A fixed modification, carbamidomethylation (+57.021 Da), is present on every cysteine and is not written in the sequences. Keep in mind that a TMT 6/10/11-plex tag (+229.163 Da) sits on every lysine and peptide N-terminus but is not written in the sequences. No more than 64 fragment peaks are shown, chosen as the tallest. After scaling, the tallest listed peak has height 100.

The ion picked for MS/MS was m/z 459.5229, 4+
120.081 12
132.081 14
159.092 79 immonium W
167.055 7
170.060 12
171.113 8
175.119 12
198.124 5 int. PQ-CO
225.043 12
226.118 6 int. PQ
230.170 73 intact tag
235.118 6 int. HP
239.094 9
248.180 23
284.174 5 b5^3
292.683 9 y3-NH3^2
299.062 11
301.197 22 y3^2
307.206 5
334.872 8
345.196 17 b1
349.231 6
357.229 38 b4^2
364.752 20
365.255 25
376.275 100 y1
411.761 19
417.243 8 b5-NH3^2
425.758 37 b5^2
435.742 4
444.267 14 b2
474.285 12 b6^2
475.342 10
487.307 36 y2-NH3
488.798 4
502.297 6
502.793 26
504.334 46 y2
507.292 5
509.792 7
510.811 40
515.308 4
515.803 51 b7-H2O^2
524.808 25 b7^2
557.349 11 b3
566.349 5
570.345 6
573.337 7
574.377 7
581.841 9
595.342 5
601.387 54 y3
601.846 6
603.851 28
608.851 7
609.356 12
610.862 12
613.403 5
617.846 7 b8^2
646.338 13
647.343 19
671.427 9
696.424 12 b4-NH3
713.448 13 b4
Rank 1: DVLRHPTWPQK
ID confidence: 0.99
Other candidates: none found
Molecular formula: C79[13C]8H137N21[15N]2O20 | Precursor mass error: +0.3 ppm | Species: Homo sapiens | Observed mass: 1834.062 Da

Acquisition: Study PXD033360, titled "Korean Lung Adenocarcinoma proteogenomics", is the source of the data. Sample species: Homo sapiens. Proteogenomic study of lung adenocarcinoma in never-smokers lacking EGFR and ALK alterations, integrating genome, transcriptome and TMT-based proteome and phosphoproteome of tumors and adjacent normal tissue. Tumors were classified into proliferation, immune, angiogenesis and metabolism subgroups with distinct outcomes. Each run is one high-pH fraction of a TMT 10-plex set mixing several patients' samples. Recorded for this sample: material: lung tissue; clinical group: never-smoker lung adenocarcinoma without EGFR or ALK alteration; extract: tryptic peptides, high-pH reversed-phase fraction, global proteome; fraction: 17. Proteins were subjected to digestion with trypsin. The instrument in this experiment was Q Exactive; ions were fragmented by HCD.